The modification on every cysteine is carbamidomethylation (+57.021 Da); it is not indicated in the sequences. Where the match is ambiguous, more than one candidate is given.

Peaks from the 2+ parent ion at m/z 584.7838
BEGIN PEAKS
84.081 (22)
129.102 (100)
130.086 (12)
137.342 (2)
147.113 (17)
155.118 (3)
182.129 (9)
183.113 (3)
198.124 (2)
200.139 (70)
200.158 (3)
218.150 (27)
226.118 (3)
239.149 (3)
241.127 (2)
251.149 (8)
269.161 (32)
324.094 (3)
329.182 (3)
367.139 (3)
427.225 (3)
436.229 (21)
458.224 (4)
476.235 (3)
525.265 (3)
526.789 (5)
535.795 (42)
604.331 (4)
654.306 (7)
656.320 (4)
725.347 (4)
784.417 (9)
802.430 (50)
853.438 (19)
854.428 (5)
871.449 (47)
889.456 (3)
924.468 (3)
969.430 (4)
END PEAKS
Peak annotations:
147.113,y1 +K
218.150,y2 +A
476.235,y4 +EE
604.331,y5 +K
802.430,y7 +PT
969.430,y8 +S(+79.97)
200.139,b2 +AK
367.139,b3 +S(+79.97)
129.102,y1-18
130.086,y1-17
329.182,y3-18
458.224,y4-18
784.417,y7-18
871.449,y8-98
436.229,y8-98(2+)
182.129,b2-18
183.113,b2-17
269.161,b3-98
853.438,b8-98
427.225,b8-98(2+)
535.795,precursor-98(2+)
84.081,Imm-K-17
Candidate sequences:
#1 AKS(+79.97)PTKEEAK (prob. 0.99)
Modified residues: phosphorylation on S3 | Elemental formula: C46H82N13O20P | Intensity explained: 89% | Backbone bonds with an ion: 6 of 9 | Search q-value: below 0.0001 | Source protein: Neurofilament heavy polypeptide (NEFH, A0A5F7ZGF5) | Protein positions: 624-633 | Species: Macaca mulatta | Observed mass: 1167.553 Da | Order taken from the database: A1-K2, P4-T5

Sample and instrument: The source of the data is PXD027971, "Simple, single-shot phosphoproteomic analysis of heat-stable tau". The study covers Macaca mulatta and Rattus norvegicus. Recorded for this sample: material: dorsolateral prefrontal cortex; time: 19.5 years of age; age group: aged, low tau phosphorylation; extract: heat-stable fraction, TiO2 phosphopeptide enrichment. The proteins were cleaved with trypsin. The data come from Q Exactive.